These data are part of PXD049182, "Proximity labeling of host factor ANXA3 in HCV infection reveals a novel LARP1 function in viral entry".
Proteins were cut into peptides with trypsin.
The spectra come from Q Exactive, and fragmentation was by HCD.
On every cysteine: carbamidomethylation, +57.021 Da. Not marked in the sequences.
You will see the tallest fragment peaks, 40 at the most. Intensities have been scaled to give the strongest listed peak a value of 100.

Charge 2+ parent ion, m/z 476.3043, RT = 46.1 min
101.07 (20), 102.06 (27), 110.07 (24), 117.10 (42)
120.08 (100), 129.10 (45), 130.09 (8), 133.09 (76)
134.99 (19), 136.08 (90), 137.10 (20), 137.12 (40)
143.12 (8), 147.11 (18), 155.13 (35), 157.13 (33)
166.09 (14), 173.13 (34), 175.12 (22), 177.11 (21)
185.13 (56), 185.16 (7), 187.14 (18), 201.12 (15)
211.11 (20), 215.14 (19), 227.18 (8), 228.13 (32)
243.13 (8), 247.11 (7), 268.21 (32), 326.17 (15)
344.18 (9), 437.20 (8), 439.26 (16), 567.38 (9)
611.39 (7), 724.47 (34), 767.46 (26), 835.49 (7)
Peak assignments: 155.13 is y1+ | 268.21 is y2+ | 611.39 is y5+ | 724.47 is y6+ | 228.13 is b2+ | 137.12 is y1-H2O+ | 835.49 is y7-NH3+ | 211.11 is b2-NH3+ | 101.07 is imm. Q | 102.06 is imm. E
Top candidate: VQLETIIK(+8), very high
Modifications: a heavy SILAC label on K8; Elemental formula: C37[13C]6H78N8[15N]2O13; Monoisotopic mass: 950.5892 Da; Precursor mass error: +5.1 ppm; Share of listed intensity explained: 24%; Bond coverage: 4 of 7; Order not fixed by the main ion series: V1-Q2, E4-I6